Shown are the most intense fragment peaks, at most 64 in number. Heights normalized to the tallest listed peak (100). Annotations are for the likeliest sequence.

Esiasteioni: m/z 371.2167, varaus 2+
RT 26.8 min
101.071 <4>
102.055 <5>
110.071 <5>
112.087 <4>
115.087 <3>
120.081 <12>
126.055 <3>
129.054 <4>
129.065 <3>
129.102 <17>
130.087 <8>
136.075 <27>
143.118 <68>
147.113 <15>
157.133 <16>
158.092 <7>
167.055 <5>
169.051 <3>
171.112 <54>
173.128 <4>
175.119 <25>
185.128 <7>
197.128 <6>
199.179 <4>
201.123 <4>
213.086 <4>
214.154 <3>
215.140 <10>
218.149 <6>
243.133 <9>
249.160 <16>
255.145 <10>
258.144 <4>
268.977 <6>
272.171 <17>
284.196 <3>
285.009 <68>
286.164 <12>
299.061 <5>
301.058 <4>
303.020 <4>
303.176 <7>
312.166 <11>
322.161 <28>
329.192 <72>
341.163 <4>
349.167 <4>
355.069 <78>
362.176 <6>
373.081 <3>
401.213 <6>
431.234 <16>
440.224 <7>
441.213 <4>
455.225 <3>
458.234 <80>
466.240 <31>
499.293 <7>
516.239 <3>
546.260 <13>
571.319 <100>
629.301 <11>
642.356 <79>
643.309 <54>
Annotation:
102.06	imm E
112.09	imm R-17
143.12	a2
157.13	internal AI-28
158.09	y1-17
171.11	b2
175.12	y1
185.13	internal AI
215.14	internal IE-28
243.13	internal IE
255.15	y2-17
272.17	y2
284.20	b3
286.16	y5(2+)
312.17	y3-17
329.19	y3
440.22	y4-18
441.21	y4-17
458.23	y4
571.32	y5
642.36	y6
Suggested sequence: VAIEGPR (prob. 99%)
Formula: C32H56N10O10
Mass error: +1.0 ppm
Matched intensity: 54%
Bonds covered: 6 of 6
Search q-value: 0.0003
Neutral mass: 740.419 Da

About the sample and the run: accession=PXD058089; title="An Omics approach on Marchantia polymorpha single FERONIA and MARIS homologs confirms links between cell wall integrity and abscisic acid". organism=Marchantia polymorpha. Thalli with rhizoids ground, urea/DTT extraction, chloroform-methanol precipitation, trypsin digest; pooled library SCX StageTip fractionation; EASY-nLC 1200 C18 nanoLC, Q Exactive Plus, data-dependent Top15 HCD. Sample details: run type: fraction series; material: thallus with rhizoids; pooled conditions: Tak-1, Tak-2, Mpfer-1, Mpmri-1; extract: strong cation exchange fractionation; fraction: SCX fraction 6. The protease used was trypsin. Note that the data were acquired on Q Exactive Plus with HCD fragmentation.